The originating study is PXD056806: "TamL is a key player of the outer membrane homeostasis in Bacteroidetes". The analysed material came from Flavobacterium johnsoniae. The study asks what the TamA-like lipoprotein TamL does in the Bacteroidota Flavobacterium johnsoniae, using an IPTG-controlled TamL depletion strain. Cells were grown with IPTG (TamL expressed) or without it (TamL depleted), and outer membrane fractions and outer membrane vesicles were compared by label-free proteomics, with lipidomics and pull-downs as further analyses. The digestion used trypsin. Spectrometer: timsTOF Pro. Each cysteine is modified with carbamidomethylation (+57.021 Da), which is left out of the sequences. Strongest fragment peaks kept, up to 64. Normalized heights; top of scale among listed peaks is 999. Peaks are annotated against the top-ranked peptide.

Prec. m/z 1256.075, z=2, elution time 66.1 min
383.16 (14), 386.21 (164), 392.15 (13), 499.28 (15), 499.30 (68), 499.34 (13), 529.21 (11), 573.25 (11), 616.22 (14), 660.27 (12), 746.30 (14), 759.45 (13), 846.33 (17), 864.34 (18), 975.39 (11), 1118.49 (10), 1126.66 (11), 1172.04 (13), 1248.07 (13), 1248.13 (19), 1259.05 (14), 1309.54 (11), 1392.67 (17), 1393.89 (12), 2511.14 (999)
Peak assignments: 386.21 -> y3+ +PNR, 499.30 -> y4+ +L, 759.45 -> y6+ +FI, 1392.67 -> y11+, 660.27 -> b6-NH3+, 846.33 -> b8-NH3+, 2511.14 -> p+
Rank 1: VADYNNGEGAQPYDEEFILPNR
Estimated probability: 60%
Measured neutral mass: 2510.135 Da